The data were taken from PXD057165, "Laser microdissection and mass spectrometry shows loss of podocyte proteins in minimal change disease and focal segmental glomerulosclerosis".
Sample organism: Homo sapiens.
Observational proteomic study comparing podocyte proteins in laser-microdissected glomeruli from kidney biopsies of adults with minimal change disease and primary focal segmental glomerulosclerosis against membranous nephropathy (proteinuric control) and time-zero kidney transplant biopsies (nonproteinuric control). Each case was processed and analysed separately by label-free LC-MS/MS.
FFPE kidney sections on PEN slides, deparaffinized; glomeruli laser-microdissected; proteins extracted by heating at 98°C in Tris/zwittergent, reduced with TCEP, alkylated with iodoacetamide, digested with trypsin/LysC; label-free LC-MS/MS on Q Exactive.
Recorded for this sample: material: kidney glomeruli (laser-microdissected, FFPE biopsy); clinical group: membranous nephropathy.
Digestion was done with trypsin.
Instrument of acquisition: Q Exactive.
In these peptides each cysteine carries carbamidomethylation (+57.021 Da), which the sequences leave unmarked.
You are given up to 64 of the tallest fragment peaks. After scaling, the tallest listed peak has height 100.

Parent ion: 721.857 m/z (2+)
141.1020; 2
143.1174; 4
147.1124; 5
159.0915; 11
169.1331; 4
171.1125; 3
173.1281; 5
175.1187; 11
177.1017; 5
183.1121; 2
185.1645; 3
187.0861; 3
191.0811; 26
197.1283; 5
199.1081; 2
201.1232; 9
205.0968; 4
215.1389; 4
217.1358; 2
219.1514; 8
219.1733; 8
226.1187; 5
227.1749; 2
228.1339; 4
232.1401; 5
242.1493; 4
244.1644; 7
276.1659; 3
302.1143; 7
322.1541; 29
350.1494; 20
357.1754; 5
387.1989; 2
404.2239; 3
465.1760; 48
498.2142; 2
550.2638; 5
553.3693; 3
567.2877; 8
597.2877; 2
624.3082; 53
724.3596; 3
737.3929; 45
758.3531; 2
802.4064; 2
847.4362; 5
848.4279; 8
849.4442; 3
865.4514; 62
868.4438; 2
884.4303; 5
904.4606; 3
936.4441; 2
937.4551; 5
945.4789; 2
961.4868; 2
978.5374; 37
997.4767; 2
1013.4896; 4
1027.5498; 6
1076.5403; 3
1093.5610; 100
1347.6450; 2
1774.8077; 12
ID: YWDIQIGYQTR (prob. 99%)
Modifications: none
Elemental formula: C67H95N17O19
Cleavages seen: 9 of 10
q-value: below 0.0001
Residues the ladder does not order: Y1-W2
Assigned peaks: 143.12 -> internal IG-CO, 159.09 -> imm(W), 171.11 -> internal IG, 175.12 -> y1, 242.15 -> internal IQ, 276.17 -> y2, 302.11 -> internal WD, 322.15 -> a2, 350.15 -> b2, 357.18 -> internal DIQ, 387.20 -> y3-NH3, 404.22 -> y3, 465.18 -> b3, 550.26 -> y4-NH3, 567.29 -> y4, 624.31 -> y5, 737.39 -> y6, 847.44 -> y7-H2O, 848.43 -> y7-NH3, 865.45 -> y7, 978.54 -> y8, 1076.54 -> y9-NH3, 1093.56 -> y9